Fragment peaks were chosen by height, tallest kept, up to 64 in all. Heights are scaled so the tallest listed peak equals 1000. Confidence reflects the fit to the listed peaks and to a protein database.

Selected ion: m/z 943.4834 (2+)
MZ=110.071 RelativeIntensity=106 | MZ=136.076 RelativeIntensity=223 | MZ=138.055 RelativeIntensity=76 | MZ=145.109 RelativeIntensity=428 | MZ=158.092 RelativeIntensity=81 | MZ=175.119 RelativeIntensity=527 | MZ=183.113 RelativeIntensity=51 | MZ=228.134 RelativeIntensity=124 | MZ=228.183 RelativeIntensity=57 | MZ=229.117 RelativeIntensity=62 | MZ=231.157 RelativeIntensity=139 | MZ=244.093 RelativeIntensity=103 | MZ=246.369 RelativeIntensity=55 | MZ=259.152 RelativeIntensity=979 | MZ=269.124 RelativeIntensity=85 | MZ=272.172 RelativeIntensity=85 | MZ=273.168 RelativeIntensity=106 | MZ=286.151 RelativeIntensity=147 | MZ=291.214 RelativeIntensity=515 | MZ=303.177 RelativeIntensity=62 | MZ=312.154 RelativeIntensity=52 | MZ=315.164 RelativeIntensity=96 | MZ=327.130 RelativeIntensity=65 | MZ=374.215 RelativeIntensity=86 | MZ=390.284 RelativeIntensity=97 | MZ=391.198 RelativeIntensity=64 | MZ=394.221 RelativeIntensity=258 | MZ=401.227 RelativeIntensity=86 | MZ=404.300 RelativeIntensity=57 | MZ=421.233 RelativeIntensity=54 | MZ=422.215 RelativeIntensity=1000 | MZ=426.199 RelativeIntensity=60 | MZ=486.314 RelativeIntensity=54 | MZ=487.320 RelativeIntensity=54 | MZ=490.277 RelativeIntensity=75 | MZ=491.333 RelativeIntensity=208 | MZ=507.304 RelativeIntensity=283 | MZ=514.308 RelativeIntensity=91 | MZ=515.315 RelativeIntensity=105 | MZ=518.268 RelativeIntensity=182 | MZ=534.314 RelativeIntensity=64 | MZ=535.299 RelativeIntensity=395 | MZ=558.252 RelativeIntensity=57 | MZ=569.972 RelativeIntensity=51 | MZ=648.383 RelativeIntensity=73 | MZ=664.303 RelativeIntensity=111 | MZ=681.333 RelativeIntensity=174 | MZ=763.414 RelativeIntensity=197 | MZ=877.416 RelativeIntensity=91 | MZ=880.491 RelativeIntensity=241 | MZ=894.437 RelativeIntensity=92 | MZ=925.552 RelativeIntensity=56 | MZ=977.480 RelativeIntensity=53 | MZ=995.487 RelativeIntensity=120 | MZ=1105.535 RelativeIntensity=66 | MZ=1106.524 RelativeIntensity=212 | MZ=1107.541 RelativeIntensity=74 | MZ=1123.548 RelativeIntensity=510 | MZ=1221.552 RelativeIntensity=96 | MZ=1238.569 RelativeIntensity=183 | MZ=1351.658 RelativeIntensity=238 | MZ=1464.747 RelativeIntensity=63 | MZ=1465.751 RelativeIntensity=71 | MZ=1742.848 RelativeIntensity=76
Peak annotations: immonium Y 136.076; tag ion 145.109; y1-NH3+ 158.092; y1+ 175.119; int LD 229.117; a1+ 231.157; int DQ 244.093; b1+ 259.152; y2-NH3+ 286.151; y2+ 303.177; int TNV 315.164; y3+ 374.215; a2+ 394.221; b2+ 422.215; a3+ 507.304; y5+ 518.268; b3+ 535.299; b4+ 648.383; y6-NH3+ 664.303; y6+ 681.333; b5+ 763.414; y8-NH3+ 877.416; y8+ 894.437; y9-H2O+ 977.480; y9+ 995.487; y10-H2O+ 1105.535; y10-NH3+ 1106.524; y10+ 1123.548; y11-NH3+ 1221.552; y11+ 1238.569; y12+ 1351.658; y13+ 1464.747; y13+ isotope 1465.751
First choice: [iTRAQ4plex]-NYILDQTNVYGSAQR
Assignment confidence: very strong
Mods: an iTRAQ 4-plex tag on the N-terminus
Molecular formula: C79[13C]3H128N23[15N]O27
Theoretical neutral mass: 1884.9452 Da
Precursor mass error: +3.7 ppm
Share of listed intensity explained: 71%
Cleavages seen: 12 of 14
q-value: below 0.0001
Source protein: Heterogeneous nuclear ribonucleoprotein U-like protein 1 (Hnrnpul1, Q8VDM6)
Position in protein: 502-516
Observed mass: 1884.952 Da
Residues whose order the peaks leave open: N8-V9, G11-S12

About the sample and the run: This sample is of Mus musculus origin. Sample details: material: sperm; itraq mix: Cmtm4 knockout and wild type. The proteins were cleaved with trypsin. The instrument was Q Exactive.